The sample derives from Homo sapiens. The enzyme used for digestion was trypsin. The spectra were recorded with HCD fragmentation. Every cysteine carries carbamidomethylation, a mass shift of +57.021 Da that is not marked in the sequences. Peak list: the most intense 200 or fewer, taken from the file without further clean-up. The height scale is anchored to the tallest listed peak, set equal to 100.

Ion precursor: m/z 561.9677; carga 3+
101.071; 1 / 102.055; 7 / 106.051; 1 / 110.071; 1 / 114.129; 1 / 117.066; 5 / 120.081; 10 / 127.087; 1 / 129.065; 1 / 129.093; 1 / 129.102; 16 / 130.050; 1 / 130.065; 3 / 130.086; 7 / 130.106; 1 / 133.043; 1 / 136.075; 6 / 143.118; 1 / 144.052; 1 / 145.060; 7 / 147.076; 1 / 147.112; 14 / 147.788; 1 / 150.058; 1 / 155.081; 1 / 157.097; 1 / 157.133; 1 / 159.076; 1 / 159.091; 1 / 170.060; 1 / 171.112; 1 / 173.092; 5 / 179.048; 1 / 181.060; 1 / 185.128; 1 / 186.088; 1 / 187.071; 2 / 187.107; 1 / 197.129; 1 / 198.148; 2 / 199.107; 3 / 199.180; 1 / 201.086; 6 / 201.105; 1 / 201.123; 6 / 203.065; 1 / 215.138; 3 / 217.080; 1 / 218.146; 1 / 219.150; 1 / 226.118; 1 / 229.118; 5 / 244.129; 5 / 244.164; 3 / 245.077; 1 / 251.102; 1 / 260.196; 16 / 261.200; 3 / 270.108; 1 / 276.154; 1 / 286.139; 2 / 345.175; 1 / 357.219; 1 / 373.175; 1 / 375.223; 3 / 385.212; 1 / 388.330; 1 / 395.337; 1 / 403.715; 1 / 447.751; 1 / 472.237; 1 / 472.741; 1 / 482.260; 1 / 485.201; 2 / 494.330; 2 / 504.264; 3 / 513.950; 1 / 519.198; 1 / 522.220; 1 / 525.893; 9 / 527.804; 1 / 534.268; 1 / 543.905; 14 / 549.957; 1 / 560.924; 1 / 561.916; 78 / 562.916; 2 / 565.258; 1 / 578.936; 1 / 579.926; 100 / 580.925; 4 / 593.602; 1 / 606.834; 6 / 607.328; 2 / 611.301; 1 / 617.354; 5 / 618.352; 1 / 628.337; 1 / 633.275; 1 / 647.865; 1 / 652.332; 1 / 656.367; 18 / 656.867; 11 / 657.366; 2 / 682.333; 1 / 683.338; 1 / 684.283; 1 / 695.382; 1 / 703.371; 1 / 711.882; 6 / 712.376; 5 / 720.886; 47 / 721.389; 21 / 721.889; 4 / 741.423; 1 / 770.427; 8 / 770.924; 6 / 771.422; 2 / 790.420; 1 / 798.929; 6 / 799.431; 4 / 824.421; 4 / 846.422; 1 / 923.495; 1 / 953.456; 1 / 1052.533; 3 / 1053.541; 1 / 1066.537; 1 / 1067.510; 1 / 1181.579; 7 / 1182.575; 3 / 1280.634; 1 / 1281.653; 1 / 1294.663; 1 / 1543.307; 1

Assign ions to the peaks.
102.055 → imm E
117.066 → a2
129.102 → y1-H2O
130.086 → y1-NH3
145.060 → b2
147.112 → y1
226.118 → b3-H2O
244.129 → b3
260.196 → y2
261.200 → y2 13C
286.139 → int. GVE
345.175 → a4
357.219 → y3-H2O
373.175 → b4
375.223 → y3
472.237 → b5
504.264 → y4
513.950 → y13+++
534.268 → b10++
606.834 → y10++
617.354 → y5
618.352 → y5 13C
628.337 → b6
656.367 → y11++
656.867 → y11++ 13C
657.366 → y11++ 13C2
684.283 → int. PNDLED
711.882 → y12-H2O++
720.886 → y12++
721.389 → y12++ 13C
721.889 → y12++ 13C2
741.423 → b7
770.427 → y13++
770.924 → y13++ 13C
771.422 → y13++ 13C2
790.420 → y14-NH3++
798.929 → y14++
799.431 → y14++ 13C
846.422 → y7

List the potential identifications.
1. SGVEVRLPNDLEDLK: very high